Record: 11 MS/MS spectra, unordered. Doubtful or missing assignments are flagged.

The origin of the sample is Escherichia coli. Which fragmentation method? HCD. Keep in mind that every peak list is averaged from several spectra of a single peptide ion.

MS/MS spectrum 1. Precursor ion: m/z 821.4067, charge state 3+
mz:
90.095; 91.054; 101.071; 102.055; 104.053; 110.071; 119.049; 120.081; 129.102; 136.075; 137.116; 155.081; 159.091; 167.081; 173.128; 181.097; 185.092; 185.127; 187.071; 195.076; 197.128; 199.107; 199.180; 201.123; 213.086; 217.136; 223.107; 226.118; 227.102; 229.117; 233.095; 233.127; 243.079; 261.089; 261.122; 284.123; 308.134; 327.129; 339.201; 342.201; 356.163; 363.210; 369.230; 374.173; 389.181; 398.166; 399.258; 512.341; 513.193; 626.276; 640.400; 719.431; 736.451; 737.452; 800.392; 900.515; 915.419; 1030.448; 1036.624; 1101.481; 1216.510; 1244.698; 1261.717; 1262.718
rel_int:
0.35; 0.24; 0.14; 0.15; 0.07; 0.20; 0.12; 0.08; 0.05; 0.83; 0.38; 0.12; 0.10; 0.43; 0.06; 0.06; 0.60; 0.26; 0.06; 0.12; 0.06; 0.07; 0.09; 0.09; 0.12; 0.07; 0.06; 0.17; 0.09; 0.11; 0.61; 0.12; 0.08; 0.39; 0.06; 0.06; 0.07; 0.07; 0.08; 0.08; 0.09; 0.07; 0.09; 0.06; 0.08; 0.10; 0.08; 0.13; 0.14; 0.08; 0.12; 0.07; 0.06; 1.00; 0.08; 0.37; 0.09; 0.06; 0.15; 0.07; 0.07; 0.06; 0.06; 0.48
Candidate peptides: {"EMLLDAM(+57.02)ENPEK(+57.02)YPQLTIR(+57.02)": "35%", "EMLLDAM(+57.02)ENPE(+57.02)KYPQLTIR(+57.02)": "5%"}
The peaks do not settle the modification site.
Annotation under the best match: 101.071 -> imm(Q), 102.055 -> a1, 104.053 -> imm(M), 136.075 -> imm(Y), 233.095 -> a2, 243.079 -> b2-18, 261.089 -> b2, 339.201 -> PQL internal, 342.201 -> LLD internal, 356.163 -> b3-18, 374.173 -> b3, 389.181 -> YPQ internal, 800.392 -> PEK(+57.02)YPQ internal, 1244.698 -> y9-17, 1261.717 -> y9

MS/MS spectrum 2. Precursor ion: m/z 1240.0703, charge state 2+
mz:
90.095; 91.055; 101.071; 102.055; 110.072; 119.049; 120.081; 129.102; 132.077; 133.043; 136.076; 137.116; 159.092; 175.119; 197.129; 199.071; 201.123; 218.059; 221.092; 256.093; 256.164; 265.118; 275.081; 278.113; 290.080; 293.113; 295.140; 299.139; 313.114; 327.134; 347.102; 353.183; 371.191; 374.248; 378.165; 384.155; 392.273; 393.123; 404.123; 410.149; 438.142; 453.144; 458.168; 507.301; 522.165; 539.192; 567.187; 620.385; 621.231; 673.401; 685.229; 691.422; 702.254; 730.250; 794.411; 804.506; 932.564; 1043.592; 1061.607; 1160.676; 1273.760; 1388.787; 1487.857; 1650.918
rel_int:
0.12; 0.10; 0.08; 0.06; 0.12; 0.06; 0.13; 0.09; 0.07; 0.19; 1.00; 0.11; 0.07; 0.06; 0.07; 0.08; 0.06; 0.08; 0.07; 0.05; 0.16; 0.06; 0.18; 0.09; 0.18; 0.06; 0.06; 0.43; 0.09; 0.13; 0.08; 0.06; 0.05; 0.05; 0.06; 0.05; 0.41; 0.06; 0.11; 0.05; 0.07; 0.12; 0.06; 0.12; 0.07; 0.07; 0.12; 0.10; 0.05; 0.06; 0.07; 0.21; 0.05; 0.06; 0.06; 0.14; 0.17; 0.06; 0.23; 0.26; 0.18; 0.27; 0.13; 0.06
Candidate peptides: {"YYGGC(+58.01)EYVDIVEQLAIDR(+58.01)AK(+58.01)": "60%"}
Annotation: 101.071 -> imm(Q), 102.055 -> imm(E), 136.076 -> imm(Y), 278.113 -> YGG internal, 299.139 -> a2, 327.134 -> b2, 353.183 -> EQL-18 internal, 371.191 -> EQL internal, 378.165 -> YVD internal, 384.155 -> b3

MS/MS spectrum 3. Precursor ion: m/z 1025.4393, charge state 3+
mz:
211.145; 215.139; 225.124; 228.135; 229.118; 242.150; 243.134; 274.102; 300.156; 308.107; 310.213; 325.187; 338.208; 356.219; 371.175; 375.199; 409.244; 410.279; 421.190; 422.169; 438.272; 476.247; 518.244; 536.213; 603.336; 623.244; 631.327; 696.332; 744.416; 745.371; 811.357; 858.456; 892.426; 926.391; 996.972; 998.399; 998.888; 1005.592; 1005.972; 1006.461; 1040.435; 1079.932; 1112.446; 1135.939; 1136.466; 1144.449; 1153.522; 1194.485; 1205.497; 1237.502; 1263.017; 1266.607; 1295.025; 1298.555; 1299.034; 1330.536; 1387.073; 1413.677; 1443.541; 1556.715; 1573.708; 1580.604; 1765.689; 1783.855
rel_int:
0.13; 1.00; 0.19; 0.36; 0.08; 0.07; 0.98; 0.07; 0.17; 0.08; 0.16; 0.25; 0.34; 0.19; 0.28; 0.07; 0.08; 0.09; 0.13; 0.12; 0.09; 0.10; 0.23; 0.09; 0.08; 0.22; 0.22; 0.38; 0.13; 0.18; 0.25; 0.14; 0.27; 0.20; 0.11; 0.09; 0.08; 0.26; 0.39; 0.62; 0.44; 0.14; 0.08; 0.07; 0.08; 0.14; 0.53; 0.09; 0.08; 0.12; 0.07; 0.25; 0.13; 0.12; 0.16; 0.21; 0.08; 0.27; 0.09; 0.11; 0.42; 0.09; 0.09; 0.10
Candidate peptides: {"ELIADSVEYMVNAHC(+57.02)ADAM(+15.99)VCISNC(+57.02)DK": "30%", "ELIADSVEYM(+15.99)VNAHC(+57.02)ADAMVCISNC(+57.02)DK": "30%"}
The peaks do not settle the modification site.
Annotation under the best match: 215.139 -> a2, 225.124 -> b2-18, 243.134 -> b2, 274.102 -> ADS internal, 300.156 -> IAD internal, 338.208 -> b3-18, 356.219 -> b3, 409.244 -> b4-18, 422.169 -> y3, 536.213 -> y4, 623.244 -> y5

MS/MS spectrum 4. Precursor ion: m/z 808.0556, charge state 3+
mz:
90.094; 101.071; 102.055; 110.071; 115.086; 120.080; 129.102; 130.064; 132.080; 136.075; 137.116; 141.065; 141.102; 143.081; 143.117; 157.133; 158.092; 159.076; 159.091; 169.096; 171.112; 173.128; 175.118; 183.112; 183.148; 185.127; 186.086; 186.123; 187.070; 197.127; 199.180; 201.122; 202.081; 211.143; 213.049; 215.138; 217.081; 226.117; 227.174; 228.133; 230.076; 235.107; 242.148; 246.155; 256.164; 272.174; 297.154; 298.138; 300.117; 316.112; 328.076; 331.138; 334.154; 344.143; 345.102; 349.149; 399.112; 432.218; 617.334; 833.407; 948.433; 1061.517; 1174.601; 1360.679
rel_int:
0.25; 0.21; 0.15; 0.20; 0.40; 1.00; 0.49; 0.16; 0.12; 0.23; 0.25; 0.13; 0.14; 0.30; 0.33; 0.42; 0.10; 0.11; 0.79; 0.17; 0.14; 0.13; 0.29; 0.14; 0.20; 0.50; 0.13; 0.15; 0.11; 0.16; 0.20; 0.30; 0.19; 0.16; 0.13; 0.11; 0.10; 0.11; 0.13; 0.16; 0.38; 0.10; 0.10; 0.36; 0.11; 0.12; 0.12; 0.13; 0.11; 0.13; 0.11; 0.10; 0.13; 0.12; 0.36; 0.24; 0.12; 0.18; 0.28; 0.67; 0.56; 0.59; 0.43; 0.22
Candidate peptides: {"AANDDLLNSFWLLDSEK(+58.01)GEAR": "90%"}
Elemental formula: C105H160N28O38; Theoretical neutral mass: 2421.1448 Da; Explained intensity: 29%
Annotation: 102.055 -> imm(E), 115.086 -> a2, 120.080 -> imm(F), 143.081 -> b2, 158.092 -> y1-17, 159.091 -> imm(W), 175.118 -> y1, 246.155 -> y2, 331.138 -> NSF-18 internal, 344.143 -> DDL internal, 345.102 -> NDD internal, 349.149 -> NSF internal, 432.218 -> y4

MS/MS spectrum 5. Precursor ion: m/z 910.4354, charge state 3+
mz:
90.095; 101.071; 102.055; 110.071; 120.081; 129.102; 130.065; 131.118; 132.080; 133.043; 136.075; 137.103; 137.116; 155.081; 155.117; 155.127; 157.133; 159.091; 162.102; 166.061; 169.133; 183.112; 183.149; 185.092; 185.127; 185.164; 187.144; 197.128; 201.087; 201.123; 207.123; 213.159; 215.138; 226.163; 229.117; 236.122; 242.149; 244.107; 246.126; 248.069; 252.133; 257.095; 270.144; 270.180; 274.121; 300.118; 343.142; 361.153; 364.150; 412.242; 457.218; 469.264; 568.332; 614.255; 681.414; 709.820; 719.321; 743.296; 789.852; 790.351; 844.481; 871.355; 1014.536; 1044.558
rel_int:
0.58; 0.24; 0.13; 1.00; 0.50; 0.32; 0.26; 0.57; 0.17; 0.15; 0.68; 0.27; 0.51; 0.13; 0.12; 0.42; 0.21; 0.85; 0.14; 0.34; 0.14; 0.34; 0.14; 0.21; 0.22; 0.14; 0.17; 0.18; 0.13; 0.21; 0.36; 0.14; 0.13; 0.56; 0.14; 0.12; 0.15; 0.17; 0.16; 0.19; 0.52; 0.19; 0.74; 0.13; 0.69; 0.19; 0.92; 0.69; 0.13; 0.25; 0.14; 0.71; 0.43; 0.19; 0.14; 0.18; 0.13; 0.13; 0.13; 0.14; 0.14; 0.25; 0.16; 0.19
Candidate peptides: {"IC(+57.02)SIPHPSYHEEQ(+0.98)LAEYIVGWAK(+0.98)": "60%"}
Annotation: 102.055 -> imm(E), 110.071 -> y2^2, 133.043 -> imm(C(cam)), 136.075 -> imm(Y), 159.091 -> imm(W), 201.123 -> y2-18, 246.126 -> a2, 270.180 -> IVG internal, 274.121 -> b2, 343.142 -> b3-18, 361.153 -> b3, 364.150 -> AEY internal, 614.255 -> PSYHE internal, 719.321 -> PHPSYH internal, 743.296 -> PSYHEE internal, 790.351 -> b13^2

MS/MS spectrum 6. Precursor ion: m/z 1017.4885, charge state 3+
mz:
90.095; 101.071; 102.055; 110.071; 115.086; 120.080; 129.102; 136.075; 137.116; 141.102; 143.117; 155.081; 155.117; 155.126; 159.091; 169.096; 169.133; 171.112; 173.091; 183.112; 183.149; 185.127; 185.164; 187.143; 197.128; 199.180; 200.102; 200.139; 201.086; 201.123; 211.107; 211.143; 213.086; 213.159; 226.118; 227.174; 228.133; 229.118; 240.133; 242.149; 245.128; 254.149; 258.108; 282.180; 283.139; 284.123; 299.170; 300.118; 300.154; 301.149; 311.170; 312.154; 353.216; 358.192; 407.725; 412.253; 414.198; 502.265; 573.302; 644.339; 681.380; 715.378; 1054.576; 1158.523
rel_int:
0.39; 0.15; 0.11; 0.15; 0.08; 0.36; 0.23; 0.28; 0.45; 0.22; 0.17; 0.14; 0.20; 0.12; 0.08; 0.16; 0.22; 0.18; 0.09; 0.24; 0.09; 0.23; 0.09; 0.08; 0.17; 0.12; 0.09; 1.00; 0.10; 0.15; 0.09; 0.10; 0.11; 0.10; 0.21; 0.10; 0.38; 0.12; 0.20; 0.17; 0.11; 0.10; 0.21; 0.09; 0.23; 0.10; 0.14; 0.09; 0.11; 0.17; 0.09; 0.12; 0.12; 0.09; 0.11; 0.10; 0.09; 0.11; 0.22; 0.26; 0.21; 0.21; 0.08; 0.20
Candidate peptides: {"NIADAVNSVLTDTIADMSQ(+0.98)DTSIHEFIK(+0.98)": "30%", "NIADAVN(+0.98)SVLTDTIADMSQDTSIHEFIK(+0.98)": "30%"}
The peaks do not settle the modification site.
Annotation under the best match: 102.055 -> imm(E), 110.071 -> imm(H), 120.080 -> imm(F), 200.139 -> a2, 211.107 -> b2-17, 228.133 -> b2, 299.170 -> b3, 414.198 -> b4

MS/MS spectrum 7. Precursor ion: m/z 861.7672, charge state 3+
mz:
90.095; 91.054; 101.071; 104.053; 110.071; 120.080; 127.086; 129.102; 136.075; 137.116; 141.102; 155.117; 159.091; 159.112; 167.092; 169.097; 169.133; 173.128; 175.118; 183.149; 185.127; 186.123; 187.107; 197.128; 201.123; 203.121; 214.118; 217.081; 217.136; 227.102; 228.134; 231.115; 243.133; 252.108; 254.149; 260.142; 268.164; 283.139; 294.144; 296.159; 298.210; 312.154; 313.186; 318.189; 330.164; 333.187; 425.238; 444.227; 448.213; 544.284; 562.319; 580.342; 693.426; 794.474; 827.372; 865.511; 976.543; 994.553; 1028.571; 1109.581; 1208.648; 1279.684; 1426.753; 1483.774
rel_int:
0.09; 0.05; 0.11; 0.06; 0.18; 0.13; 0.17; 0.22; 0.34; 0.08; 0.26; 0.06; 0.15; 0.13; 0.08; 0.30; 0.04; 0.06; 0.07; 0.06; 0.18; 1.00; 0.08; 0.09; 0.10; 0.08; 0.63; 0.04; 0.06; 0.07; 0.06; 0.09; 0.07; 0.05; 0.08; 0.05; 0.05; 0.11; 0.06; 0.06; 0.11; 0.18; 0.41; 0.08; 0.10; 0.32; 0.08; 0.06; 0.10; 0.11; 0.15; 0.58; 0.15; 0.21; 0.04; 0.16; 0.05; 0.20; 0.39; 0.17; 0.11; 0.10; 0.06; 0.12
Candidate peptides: {"NVVMITAQ(+0.98)NHGFAVDEATLPANLR(+0.98)": "25%", "NVVMITAQN(+0.98)HGFAVDEATLPANLR(+0.98)": "25%"}
The peaks do not settle the modification site.
Annotation under the best match: 104.053 -> imm(M), 110.071 -> imm(H), 120.080 -> imm(F), 186.123 -> a2, 214.118 -> b2, 283.139 -> PAN internal, 296.159 -> b3-17, 313.186 -> b3, 444.227 -> b4

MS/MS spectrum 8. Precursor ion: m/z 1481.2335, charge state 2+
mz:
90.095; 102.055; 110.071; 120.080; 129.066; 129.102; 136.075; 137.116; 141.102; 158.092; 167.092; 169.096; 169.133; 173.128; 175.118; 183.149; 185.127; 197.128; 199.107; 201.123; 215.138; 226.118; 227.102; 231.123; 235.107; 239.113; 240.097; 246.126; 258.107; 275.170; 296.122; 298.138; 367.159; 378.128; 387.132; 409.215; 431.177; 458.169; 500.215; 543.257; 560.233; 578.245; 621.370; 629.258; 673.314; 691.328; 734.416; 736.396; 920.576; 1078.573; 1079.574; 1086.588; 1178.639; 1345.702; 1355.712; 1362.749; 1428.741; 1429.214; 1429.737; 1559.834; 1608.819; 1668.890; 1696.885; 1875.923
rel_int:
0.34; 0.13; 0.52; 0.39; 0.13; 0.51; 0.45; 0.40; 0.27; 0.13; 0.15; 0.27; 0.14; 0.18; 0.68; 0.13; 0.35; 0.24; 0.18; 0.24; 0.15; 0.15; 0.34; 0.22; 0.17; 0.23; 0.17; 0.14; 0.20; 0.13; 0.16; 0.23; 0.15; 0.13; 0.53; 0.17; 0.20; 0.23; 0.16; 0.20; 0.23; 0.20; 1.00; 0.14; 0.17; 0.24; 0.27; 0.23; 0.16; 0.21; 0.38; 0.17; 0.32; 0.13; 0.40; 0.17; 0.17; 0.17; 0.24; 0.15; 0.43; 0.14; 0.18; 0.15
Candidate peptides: {"APEC(+57.02)IEFANKHNM(+57.02)ALVTIEDLVAYR": "70%", "APEC(+57.02)IEFANK(+57.02)HNMALVTIEDLVAYR": "10%", "APEC(+57.02)IEFANKH(+57.02)NMALVTIEDLVAYR": "5%"}
The peaks do not settle the modification site.
Annotation under the best match: 102.055 -> imm(E), 110.071 -> imm(H), 120.080 -> imm(F), 136.075 -> imm(Y), 141.102 -> a2, 158.092 -> y1-17, 169.096 -> b2, 175.118 -> y1, 298.138 -> b3, 387.132 -> PEC(+57.02) internal, 409.215 -> y3, 458.169 -> b4, 500.215 -> PEC(+57.02)I internal, 621.370 -> y5, 629.258 -> PEC(+57.02)IE internal, 736.396 -> y6, 1079.574 -> y9, 1178.639 -> y10, 1362.749 -> y12

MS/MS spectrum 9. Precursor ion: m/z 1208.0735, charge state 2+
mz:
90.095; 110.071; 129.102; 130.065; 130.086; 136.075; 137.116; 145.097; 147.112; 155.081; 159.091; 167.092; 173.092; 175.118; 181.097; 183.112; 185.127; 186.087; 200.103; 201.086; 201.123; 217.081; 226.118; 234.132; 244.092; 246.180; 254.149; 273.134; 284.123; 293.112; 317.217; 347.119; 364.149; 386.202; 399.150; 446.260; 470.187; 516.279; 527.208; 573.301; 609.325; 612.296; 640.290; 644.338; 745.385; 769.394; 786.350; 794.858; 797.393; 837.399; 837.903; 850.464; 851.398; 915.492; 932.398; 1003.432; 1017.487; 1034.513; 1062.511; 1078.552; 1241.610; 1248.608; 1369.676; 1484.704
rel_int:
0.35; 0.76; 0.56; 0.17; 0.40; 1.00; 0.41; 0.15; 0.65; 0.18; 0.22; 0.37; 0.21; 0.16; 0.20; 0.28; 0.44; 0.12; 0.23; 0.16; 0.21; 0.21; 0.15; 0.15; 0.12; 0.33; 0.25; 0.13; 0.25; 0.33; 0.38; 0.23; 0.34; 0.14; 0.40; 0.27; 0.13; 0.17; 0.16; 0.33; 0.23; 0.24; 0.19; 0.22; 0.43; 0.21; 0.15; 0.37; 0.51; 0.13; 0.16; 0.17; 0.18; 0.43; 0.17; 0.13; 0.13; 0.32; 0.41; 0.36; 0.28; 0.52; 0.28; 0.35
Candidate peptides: {"LSANWM(+57.02)AAAGHPGEDAGLYEAVK": "85%", "LSANWMAAAGH(+57.02)PGEDAGLYEAVK": "5%"}
The peaks do not settle the modification site.
Elemental formula: C106H159N29O34S; Theoretical neutral mass: 2414.1325 Da; Explained intensity: 44%
Annotation under the best match: 110.071 -> imm(H), 129.102 -> y1-18, 130.086 -> y1-17, 136.075 -> imm(Y), 147.112 -> y1, 159.091 -> imm(W), 183.112 -> b2-18, 200.103 -> AAG internal, 201.123 -> b2, 244.092 -> DAG internal, 246.180 -> y2, 254.149 -> b3-18, 284.123 -> PGE internal, 317.217 -> y3, 364.149 -> YEA internal, 386.202 -> b4, 399.150 -> PGED internal, 446.260 -> y4, 470.187 -> PGEDA internal, 527.208 -> PGEDAG internal, 609.325 -> y5, 850.464 -> y8, 1248.608 -> y12

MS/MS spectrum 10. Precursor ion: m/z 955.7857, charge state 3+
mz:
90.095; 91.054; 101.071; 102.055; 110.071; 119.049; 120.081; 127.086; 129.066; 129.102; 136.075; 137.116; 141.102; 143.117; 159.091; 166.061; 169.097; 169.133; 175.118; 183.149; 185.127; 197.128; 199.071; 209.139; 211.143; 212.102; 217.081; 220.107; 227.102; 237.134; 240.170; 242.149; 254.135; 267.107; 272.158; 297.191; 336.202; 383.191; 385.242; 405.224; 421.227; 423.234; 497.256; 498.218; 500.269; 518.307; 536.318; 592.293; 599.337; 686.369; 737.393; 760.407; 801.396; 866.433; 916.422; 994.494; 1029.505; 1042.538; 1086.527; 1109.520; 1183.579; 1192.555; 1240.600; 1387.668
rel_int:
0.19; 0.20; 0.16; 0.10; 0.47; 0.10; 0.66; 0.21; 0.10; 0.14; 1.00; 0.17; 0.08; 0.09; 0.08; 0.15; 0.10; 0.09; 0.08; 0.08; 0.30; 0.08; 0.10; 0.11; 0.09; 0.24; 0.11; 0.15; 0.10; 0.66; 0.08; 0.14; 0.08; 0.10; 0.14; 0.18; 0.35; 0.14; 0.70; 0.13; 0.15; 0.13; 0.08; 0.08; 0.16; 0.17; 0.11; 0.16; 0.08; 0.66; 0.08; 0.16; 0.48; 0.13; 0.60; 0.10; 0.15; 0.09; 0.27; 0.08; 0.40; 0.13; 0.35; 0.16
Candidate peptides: {"VHVSISNEGADTYLF(+0.98)GPGIDDSVDLSR(+0.98)": "90%"}
Elemental formula: C124H189N31O47; Theoretical neutral mass: 2864.3352 Da; Explained intensity: 37%
Annotation: 102.055 -> imm(E), 110.071 -> imm(H), 120.081 -> imm(F), 136.075 -> imm(Y), 209.139 -> a2, 212.102 -> GPG internal, 237.134 -> b2, 336.202 -> b3, 383.191 -> PGID internal, 405.224 -> b4-18, 423.234 -> b4, 498.218 -> PGIDD internal, 518.307 -> b5-18, 536.318 -> b5, 737.393 -> b7, 866.433 -> b8, 994.494 -> b10, 1109.520 -> b11, 1192.555 -> b12-18

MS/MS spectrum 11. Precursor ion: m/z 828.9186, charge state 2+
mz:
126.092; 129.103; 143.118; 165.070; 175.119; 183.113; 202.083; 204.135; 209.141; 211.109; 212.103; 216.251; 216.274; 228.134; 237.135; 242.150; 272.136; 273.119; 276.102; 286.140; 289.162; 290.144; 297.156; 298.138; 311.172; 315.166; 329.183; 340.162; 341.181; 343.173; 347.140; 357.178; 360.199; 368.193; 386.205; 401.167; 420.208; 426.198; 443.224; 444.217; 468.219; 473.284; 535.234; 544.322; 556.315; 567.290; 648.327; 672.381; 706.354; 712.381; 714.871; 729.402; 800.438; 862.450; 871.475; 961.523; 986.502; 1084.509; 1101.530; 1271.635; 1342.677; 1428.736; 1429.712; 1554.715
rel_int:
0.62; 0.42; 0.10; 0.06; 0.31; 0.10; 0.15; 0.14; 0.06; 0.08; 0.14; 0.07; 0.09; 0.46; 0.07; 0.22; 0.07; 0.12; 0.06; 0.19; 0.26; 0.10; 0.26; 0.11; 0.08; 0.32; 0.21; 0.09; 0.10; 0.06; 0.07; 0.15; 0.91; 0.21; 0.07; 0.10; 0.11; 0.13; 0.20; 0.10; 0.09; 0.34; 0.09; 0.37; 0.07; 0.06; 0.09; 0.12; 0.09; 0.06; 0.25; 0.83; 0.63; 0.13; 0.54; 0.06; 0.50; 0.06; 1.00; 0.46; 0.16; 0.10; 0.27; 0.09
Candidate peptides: {"INSAK(+42.01)DDAAGQAIANR": "99%"}
Elemental formula: C67H113N23O26; Theoretical neutral mass: 1655.8227 Da; Explained intensity: 80%
Annotation: 126.092 -> imm(K(ac)-17), 143.118 -> imm(K(ac)), 175.119 -> y1, 202.083 -> NS internal, 211.109 -> b2-17, 228.134 -> b2, 242.150 -> AK(+42.01) internal, 272.136 -> y2-17, 273.119 -> NSA internal, 286.140 -> K(+42.01)D internal, 289.162 -> y2, 297.156 -> b3-18, 298.138 -> b3-17, 311.172 -> SAK(+42.01)-18 internal, 315.166 -> b3, 329.183 -> SAK(+42.01) internal, 343.173 -> y3-17, 357.178 -> AK(+42.01)D internal, 360.199 -> y3, 368.193 -> b4-18, 386.205 -> b4, 401.167 -> K(+42.01)DD internal, 443.224 -> NSAK(+42.01) internal, 444.217 -> SAK(+42.01)D internal, 473.284 -> y4, 544.322 -> y5, 556.315 -> b5, 672.381 -> y6, 706.354 -> y14-18^2, 712.381 -> y7-17, 729.402 -> y7, 800.438 -> y8, 871.475 -> y9, 986.502 -> y10, 1084.509 -> y11-17, 1101.530 -> y11, 1271.635 -> y12, 1342.677 -> y13, 1429.712 -> y14